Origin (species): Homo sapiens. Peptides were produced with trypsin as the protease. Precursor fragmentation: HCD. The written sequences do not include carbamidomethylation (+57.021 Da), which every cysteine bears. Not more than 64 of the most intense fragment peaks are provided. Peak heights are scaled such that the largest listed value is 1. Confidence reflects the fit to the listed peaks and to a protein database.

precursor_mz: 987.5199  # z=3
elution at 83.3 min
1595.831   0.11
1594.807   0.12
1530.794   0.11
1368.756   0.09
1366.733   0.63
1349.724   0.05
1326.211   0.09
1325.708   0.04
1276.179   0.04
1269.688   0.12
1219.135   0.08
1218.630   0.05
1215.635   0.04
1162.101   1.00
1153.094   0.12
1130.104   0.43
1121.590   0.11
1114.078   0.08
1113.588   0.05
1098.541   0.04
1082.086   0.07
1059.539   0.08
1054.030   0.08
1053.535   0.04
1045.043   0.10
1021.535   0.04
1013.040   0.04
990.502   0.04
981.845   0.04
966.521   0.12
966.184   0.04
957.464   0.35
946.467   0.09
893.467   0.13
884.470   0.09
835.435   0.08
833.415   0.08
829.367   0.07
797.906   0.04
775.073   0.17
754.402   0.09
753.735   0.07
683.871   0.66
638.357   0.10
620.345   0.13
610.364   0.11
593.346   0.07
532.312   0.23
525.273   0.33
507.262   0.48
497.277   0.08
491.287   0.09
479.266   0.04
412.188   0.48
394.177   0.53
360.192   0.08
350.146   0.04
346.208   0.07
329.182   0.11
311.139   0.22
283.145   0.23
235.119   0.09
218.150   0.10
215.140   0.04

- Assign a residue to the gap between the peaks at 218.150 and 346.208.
  The separation is 128.058, consistent with glutamine (Q) at residue mass 128.059.

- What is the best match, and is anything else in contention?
  FYTLIPHDFGM(+15.99)KKPPLLNNADSVQAK
How sure: very high

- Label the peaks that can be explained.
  [(218.150, "y(2)"), (346.208, "y(3)"), (532.312, "y(5)"), (946.467, "y(9)"), (1059.539, "y(10)"), (1269.688, "y(12)"), (1366.733, "y(13)"), (683.871, "y(13) 2+"), (1045.043, "y(19) 2+"), (1113.588, "y(20) 2+"), (1162.101, "y(21) 2+"), (1218.630, "y(22) 2+"), (1325.708, "y(24) 2+"), (311.139, "b(2)"), (412.188, "b(3)"), (525.273, "b(4)"), (638.357, "b(5)"), (1594.807, "b(13)"), (797.906, "b(13) 2+"), (329.182, "y(3)-NH3"), (1349.724, "y(13)-NH3"), (1013.040, "y(19)-CH4SO 2+"), (1130.104, "y(21)-CH4SO 2+"), (1153.094, "y(21)-H2O 2+"), (394.177, "b(3)-H2O"), (507.262, "b(4)-H2O"), (620.345, "b(5)-H2O"), (283.145, "a(2)"), (497.277, "a(4)"), (610.364, "a(5)"), (966.184, "prec-CH4SO 3+"), (981.845, "prec-NH3 3+"), (215.140, "int. TL"), (235.119, "int. PH"), (350.146, "int. PHD"), (491.287, "int. YTLI"), (966.521, "prec-CH4SO 3+ 13C"), (1219.135, "y(22) 2+ 13C"), (1326.211, "y(24) 2+ 13C")]

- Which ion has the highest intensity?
  m/z 1162.101 corresponds to y(21) 2+, i.e. the last 21 residues (PHDFGMKKPPLLNNADSVQAK), charge 2+.

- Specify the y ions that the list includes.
  y2, y3, y5, y9, y10, y12, y13, y19, y20, y21, y22 and y24.